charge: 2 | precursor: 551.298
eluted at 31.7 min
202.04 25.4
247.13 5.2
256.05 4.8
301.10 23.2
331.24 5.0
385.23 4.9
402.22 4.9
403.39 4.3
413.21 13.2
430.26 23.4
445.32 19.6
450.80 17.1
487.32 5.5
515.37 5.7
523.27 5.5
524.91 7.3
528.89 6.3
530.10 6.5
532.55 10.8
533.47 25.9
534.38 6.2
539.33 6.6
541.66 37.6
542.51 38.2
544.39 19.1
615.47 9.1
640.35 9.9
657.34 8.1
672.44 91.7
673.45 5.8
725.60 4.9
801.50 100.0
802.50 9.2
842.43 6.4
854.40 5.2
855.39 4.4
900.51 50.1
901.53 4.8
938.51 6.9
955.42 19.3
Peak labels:
m/z 331.24: y3
m/z 445.32: y4
m/z 544.39: y5
m/z 615.47: y6
m/z 672.44: y7
m/z 801.50: y8
m/z 900.51: y9
m/z 450.80: y9(2+)
m/z 202.04: b2
m/z 301.10: b3
m/z 430.26: b4
m/z 487.32: b5
m/z 657.34: b7
m/z 842.43: b9
m/z 955.42: b10
m/z 413.21: b4-NH3
m/z 640.35: b7-NH3
m/z 938.51: b10-NH3
m/z 402.22: a4
m/z 542.51: prec-H2O(2+)
m/z 673.45: y7 13C
m/z 802.50: y8 13C
m/z 901.53: y9 13C
Likeliest peptide: SNVEGAVNAIK
Posterior probability: 99%
Mods: none; Calculated monoisotopic mass: 1100.5826 Da; Bond coverage: 9 of 10; Species: Clostridioides difficile; Neutral mass: 1100.581 Da

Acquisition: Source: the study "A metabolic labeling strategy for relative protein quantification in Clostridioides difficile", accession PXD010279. Sample species: Clostridioides difficile 630. Digestion protease: trypsin. Spectra were recorded on LTQ Orbitrap Velos using CID fragmentation. MS2 resolution: low (0.5 m/z tolerance).